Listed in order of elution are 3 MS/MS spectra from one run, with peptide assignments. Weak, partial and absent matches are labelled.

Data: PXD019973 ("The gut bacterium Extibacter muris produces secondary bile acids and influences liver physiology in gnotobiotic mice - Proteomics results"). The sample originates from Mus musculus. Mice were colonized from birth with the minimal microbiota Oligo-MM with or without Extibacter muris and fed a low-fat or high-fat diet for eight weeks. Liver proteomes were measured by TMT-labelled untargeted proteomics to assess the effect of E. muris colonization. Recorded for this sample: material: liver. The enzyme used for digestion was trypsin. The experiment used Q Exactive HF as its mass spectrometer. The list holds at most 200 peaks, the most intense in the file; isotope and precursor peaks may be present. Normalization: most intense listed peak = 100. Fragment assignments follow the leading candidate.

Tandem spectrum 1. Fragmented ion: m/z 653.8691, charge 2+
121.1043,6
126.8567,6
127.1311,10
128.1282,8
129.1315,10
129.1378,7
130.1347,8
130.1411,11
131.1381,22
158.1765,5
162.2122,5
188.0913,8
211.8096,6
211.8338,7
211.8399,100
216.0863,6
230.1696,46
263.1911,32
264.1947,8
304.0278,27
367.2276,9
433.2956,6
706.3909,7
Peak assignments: 433.2956: y2 +GK[TMT6plex]; 706.3909: y5 +TGD; 367.2276: b1 +[TMT6plex]-H; 230.1696: cleaved tag; 127.1311: tag reporter; 128.1282: tag reporter; 129.1315: tag reporter; 129.1378: tag reporter; 130.1347: tag reporter; 130.1411: tag reporter; 131.1381: tag reporter
Possible peptides:
#1 [TMT6plex]-HPHTGDGK[TMT6plex]: high, 90%
Mass error: +3.1 ppm; Cleavages seen: 3 of 7; Protein: Death-associated protein 1 (Dap, Q91XC8); Organism: Mus musculus; Neutral mass: 1305.724 Da

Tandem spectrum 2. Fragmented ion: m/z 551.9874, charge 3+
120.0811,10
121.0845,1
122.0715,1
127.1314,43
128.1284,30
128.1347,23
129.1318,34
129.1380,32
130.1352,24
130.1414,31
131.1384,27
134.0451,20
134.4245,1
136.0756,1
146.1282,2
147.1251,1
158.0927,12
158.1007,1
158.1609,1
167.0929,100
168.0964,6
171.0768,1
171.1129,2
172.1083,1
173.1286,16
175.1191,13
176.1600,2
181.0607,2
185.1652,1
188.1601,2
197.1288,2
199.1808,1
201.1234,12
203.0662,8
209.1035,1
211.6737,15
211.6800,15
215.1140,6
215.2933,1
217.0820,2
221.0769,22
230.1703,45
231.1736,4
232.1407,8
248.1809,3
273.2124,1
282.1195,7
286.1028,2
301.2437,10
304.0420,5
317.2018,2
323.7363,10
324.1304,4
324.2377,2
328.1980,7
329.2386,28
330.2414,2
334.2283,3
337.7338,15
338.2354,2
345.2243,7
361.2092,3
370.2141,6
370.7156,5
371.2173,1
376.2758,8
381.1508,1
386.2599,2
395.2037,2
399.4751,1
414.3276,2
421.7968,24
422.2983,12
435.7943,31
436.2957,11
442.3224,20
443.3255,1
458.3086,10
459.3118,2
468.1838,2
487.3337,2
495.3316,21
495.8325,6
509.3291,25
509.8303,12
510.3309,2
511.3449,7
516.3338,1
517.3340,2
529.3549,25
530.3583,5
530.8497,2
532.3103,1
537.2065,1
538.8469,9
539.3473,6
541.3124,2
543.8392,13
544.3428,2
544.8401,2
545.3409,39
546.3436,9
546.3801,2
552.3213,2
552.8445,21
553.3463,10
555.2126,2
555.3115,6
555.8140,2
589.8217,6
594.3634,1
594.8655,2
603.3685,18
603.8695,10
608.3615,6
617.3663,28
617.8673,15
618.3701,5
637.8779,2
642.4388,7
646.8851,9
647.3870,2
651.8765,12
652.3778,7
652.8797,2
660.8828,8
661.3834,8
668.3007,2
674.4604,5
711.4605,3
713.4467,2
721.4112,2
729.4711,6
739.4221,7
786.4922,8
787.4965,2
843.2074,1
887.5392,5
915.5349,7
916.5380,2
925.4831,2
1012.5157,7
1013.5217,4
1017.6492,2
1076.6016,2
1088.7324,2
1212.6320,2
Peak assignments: 376.2758: y1 +K[TMT6plex]; 739.4221: y4 +EYA; 370.2141: y4^2+; 555.3115: y7^2+ +LQE; 545.3409: b3 +[TMT6plex]-TTL; 786.4922: b5 +LQ; 915.5349: b6 +E; 721.4112: y4-18; 361.2092: y4-18^2+; 887.5392: a6; 136.0756: imm(Y); 230.1703: cleaved tag; 127.1314: tag reporter; 128.1284: tag reporter; 128.1347: tag reporter; 129.1318: tag reporter; 129.1380: tag reporter; 130.1352: tag reporter; 130.1414: tag reporter; 131.1384: tag reporter; 231.1736: cleaved tag 13C; 370.7156: y4^2+ 13C; 371.2173: y4^2+ 13C2; 546.3436: b3 13C; 555.8140: y7^2+ 13C; 787.4965: b5 13C; 916.5380: b6 13C
Possible peptides:
#1 [TMT6plex]-TTLLQEEYAK[TMT6plex]: moderate, 80%
Neutral mass: 1652.940 Da

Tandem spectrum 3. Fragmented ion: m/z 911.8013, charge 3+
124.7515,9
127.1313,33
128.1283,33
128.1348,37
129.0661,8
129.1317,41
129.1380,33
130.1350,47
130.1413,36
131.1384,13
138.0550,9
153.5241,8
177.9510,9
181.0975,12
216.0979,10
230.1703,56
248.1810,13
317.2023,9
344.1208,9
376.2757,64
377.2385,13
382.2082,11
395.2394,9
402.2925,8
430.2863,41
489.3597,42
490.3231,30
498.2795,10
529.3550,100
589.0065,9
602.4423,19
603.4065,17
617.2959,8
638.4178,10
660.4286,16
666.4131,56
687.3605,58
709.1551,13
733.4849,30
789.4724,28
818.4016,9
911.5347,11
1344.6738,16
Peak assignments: 687.3605: y6; 818.4016: y7 +M; 1344.6738: y12; 377.2385: b1 +[TMT6plex]-F; 490.3231: b2 +I; 603.4065: b3 +I; 660.4286: b4 +G; 789.4724: b5 +E; 382.2082: int. PGQV; 230.1703: cleaved tag; 127.1313: tag reporter; 128.1283: tag reporter; 128.1348: tag reporter; 129.1317: tag reporter; 129.1380: tag reporter; 130.1350: tag reporter; 130.1413: tag reporter; 131.1384: tag reporter
Possible peptides:
#1 [TMT6plex]-FIIGESQAGEQPTQTVMPGQVMR: high, 90%
Mass error: -0.3 ppm; Cleavages seen: 8 of 22; Protein: Gephyrin (Gphn, Q8BUV3); Organism: Mus musculus; Neutral mass: 2732.382 Da